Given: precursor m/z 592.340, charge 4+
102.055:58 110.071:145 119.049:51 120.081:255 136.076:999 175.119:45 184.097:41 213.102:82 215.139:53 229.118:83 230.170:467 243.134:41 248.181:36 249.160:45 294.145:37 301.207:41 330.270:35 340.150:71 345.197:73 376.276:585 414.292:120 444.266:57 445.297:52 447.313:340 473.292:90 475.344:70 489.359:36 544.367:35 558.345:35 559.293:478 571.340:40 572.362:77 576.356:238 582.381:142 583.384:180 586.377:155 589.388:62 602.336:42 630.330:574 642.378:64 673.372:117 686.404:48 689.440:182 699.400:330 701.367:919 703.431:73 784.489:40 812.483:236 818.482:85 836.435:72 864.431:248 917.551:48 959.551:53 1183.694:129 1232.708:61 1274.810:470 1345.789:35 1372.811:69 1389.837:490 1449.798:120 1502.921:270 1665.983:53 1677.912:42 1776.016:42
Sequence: (+229.16)-DVDAAYLN(+0.98)K(+229.16)VELEAK(+229.16) - 0.98
Modified residues: a TMT 6/10/11-plex tag on the N-terminus, deamidation on N8, a TMT 6/10/11-plex tag on K9 and a TMT 6/10/11-plex tag on K15 | Backbone bonds with an ion: 14 of 14 | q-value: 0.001 | Organism: Homo sapiens
Fragment annotation: {"102.055": "immonium E", "136.076": "immonium Y", "215.139": "int(EL-28)", "229.118": "int(LN(+0.98))", "230.170": "tag ion", "243.134": "int(EL)", "345.197": "b1", "376.276": "y1", "444.266": "b2", "445.297": "int(N(+0.98)K(+229.16)-28)", "447.313": "y2", "473.292": "int(N(+0.98)K(+229.16))", "558.345": "y3-18", "559.293": "b3", "572.362": "int(N(+0.98)K(+229.16)V)", "576.356": "y3", "586.377": "int(LN(+0.98)K(+229.16))", "602.336": "a4", "630.330": "b4", "673.372": "a5", "689.440": "y4", "701.367": "b5", "818.482": "y5", "836.435": "a6", "864.431": "b6", "917.551": "y6", "1274.810": "y7", "1372.811": "y8-17", "1389.837": "y8", "1449.798": "b9", "1502.921": "y9", "1665.983": "y10", "1677.912": "b11"}

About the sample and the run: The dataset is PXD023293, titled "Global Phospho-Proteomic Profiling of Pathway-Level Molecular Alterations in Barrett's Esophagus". Taxon: Homo sapiens. Recorded for this sample: material: esophageal biopsy; multiplexed: Barrett's esophagus, paired adjacent normal and non-Barrett's control biopsies. The proteins underwent trypsin digestion. Instrument: Q Exactive HF-X. Fragment peaks have been charge-reduced to 1+ wherever their charge could be determined.